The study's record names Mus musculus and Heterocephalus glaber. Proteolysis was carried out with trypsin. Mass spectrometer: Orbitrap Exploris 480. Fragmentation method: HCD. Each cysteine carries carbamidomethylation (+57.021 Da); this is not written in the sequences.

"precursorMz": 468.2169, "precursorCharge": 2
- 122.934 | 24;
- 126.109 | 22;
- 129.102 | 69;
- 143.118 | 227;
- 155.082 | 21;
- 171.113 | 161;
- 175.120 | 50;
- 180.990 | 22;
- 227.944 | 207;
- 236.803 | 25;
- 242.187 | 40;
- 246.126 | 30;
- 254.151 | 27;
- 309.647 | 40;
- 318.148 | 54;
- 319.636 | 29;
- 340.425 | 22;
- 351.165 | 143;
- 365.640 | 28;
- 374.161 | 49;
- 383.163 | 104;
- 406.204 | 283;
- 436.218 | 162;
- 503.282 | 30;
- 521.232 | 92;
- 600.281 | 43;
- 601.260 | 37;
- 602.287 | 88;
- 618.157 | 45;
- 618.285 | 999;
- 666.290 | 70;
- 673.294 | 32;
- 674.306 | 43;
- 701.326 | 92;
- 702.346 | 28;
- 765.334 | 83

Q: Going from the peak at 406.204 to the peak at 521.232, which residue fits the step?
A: The separation is 115.028, consistent with aspartate (D) at residue mass 115.027.

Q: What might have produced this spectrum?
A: GLM[Oxidation]PDGSSR
Confidence in the match: 99%

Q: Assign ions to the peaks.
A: y1 175.120 | y4 406.204 | y5 521.232 | y6 618.285 | y6 2+ 309.647 | y7 2+ 383.163 | b2 171.113 | b3 318.148 | y6-H2O 600.281 | y6-NH3 601.260 | y7-CH4SO 701.326 | y7-CH4SO 2+ 351.165 | y7-H2O 2+ 374.161 | b3-CH4SO 254.151 | a2 143.118 | prec-CH4SO 2+ 436.218

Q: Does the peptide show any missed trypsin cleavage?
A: The peptide contains none.

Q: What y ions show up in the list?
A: y1, y4, y5, y6 and y7.